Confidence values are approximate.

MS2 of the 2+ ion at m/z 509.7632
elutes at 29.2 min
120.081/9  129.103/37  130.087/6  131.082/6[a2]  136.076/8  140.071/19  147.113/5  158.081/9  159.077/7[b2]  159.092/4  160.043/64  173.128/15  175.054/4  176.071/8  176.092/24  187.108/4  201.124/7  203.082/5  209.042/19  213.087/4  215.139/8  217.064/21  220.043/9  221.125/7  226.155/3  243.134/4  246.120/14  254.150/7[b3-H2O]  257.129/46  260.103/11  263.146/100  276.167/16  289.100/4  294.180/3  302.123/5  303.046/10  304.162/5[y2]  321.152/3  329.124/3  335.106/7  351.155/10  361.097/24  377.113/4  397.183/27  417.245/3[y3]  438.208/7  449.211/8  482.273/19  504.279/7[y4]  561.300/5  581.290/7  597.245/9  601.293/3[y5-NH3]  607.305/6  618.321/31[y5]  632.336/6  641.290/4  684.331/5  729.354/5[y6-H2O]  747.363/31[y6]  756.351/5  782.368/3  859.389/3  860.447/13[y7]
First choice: ASLENSLRE
Chance of being right: 0.90
Could also be: none close
Mods: none | Molecular formula: C41H71N13O17 | Calculated monoisotopic mass: 1017.5091 Da | Backbone bonds with an ion: 6 of 8 | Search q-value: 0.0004 | Protein match: Keratin, type I cytoskeletal 18 (KRT18, P05783) | Protein's organism: Homo sapiens | Precursor neutral mass: 1017.512 Da

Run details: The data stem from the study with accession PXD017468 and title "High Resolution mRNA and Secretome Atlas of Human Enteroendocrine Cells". Material from Homo sapiens was analysed. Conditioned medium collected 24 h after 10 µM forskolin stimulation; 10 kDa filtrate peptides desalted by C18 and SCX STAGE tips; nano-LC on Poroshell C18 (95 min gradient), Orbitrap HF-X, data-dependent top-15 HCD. Enzymatic digestion was performed using trypsin. Which fragmentation method? HCD.